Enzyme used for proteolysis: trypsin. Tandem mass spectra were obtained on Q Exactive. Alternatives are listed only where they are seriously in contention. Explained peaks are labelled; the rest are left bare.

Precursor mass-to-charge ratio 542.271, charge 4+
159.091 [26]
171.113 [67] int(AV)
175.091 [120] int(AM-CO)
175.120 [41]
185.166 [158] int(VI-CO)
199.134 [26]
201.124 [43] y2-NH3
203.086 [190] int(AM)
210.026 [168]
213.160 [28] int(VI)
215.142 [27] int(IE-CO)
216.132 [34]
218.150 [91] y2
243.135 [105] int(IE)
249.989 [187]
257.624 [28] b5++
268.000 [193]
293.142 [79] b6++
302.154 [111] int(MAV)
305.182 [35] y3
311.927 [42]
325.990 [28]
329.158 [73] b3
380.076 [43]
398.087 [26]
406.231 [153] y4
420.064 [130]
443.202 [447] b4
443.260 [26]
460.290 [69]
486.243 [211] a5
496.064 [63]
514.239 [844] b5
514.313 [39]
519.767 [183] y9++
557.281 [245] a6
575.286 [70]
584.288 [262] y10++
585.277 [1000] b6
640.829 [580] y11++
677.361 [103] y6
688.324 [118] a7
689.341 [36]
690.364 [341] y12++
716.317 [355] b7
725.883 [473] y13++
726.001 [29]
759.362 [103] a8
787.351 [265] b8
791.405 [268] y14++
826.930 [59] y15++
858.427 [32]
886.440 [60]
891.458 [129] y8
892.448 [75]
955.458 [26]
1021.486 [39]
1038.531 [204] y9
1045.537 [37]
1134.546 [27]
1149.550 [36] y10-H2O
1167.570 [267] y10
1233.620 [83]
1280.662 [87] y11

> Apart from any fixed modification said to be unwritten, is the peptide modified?
The answer is no.

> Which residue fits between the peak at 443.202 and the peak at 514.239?
Delta = 71.037; match: alanine (A) (residue mass 71.037).

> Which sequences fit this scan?
RGDNAAMAVIEFVDRDTSAK (firm, 99%)

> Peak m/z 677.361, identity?
The peak at m/z 677.361 is assigned to y6, which represents the last 6 residues (RDTSAK), charge 1+.